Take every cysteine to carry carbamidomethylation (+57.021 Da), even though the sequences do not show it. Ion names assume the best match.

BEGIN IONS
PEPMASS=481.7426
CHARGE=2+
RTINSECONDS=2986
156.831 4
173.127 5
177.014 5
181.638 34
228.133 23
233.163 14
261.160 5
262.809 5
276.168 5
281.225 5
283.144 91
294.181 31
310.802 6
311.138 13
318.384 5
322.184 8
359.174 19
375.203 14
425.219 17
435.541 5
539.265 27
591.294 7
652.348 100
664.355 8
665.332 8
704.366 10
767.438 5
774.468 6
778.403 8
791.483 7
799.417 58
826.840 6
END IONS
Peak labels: y(2)+ at 294.18 | y(3)+ at 425.22 | y(4)+ at 539.27 | y(5)+ at 652.35 | y(6)+ at 799.42 | b(2)+ at 311.14 | y(2)-H2O+ at 276.17 | a(2)+ at 283.14 | internal-LN at 228.13 | internal-FL-CO at 233.16 | internal-FL at 261.16 | internal-LNM at 359.17 | internal-FLN at 375.20
Likeliest peptide: YFLNMFK
Est. probability: 0.99
Molecular formula: C48H67N9O10S | Calculated mass: 961.4732 Da | Mass error: -2.6 ppm | Explained intensity: 74% | Bond coverage: 5 of 6 | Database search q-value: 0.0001 | Neutral mass: 961.471 Da

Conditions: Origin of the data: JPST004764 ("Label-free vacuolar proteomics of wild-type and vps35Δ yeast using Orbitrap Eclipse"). The sample was obtained from Saccharomyces cerevisiae. The sample: strain: BY4741; material: isolated vacuoles; genotype: vps35 deletion; time: stationary phase. Enzyme: trypsin. The mass spectrometer used was Orbitrap Eclipse, with HCD as the fragmentation method.